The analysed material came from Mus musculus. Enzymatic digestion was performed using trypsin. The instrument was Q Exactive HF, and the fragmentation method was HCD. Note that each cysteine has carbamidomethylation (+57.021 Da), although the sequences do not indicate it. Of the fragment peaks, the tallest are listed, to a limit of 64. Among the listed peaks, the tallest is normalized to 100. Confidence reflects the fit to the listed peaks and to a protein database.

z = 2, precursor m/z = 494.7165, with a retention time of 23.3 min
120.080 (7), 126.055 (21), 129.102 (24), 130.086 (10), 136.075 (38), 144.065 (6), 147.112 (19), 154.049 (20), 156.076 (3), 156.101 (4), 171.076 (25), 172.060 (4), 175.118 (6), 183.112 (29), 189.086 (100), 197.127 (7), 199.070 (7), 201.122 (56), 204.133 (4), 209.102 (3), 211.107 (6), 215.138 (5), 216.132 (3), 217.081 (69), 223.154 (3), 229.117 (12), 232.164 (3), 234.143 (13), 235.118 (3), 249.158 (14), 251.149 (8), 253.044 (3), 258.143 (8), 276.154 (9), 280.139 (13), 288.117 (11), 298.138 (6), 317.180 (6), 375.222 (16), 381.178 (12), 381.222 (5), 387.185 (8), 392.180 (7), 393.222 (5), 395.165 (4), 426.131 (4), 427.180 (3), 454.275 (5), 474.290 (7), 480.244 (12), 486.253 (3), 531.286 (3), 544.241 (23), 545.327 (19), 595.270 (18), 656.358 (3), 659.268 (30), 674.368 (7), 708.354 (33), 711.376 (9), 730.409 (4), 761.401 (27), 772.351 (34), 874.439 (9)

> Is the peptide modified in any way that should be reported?
Yes. The peptide carries the following: oxidation on M6.

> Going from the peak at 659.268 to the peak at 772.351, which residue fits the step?
The spacing of 113.083 matches leucine or isoleucine (L/I), whose residue mass is 113.084.

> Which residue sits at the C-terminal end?
K (lysine).

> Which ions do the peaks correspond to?
y1 +K at 147.112 | y2 +S at 234.143 | y3 +M(ox) at 381.178 | y4 +Y at 544.241 | y5 +D at 659.268 | y6 +L at 772.351 | b2 +SE at 217.081 | y1-H2O at 129.102 | y1-NH3 at 130.086 | y2-H2O at 216.132 | y3-CH4SO at 317.180 | y4-CH4SO at 480.244 | y5-CH4SO at 595.270 | y6-CH4SO at 708.354 | b2-H2O at 199.070 | b4-H2O at 427.180 | a2 at 189.086 | int(LD-CO) at 201.122 | int(LD) at 229.117 | int(LDY) at 392.180 | int(DYM(ox)) at 426.131 | immonium Y at 136.075

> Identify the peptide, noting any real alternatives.
SELDYM(ox)SK, near certain, 99%

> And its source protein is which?
Titin (Ttn, A2ASS6), residues 34009 to 34016.